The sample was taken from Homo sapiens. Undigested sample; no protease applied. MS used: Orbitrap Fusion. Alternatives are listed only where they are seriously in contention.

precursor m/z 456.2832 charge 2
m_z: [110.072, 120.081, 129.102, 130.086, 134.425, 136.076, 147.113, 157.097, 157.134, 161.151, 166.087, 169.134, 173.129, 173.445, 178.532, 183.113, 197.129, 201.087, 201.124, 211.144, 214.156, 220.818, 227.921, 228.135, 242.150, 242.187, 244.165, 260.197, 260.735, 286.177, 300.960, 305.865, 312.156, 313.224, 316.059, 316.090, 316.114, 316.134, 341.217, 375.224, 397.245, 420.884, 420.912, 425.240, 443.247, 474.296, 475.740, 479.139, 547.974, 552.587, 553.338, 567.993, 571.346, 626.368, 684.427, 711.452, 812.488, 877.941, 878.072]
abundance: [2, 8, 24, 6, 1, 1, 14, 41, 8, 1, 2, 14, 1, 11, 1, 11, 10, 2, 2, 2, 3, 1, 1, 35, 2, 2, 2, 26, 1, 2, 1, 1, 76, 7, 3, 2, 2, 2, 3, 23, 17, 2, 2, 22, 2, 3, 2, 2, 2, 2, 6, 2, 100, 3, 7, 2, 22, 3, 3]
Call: VGAIPVDLK
P(correct): 99%
Modifications: none
Elemental formula: C42H74N10O12
Matched intensity: 79%
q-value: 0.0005
Species: Homo sapiens
Precursor neutral mass: 910.552 Da
Peak annotations: y1 = 147.113; y2 = 260.197; y3 = 375.224; y4 = 474.296; y5 = 571.346; y5 2+ = 286.177; y6 = 684.427; y8 = 812.488; b2 = 157.097; b3 = 228.135; b4 = 341.217; y1-NH3 = 130.086; y2-H2O = 242.187; y5-H2O = 553.338; a2 = 129.102; a4 = 313.224; int. PV-CO = 169.134; int. PV = 197.129; int. IP = 211.144; int. GAI = 242.150; int. PVD = 312.156; int. IPVD = 425.240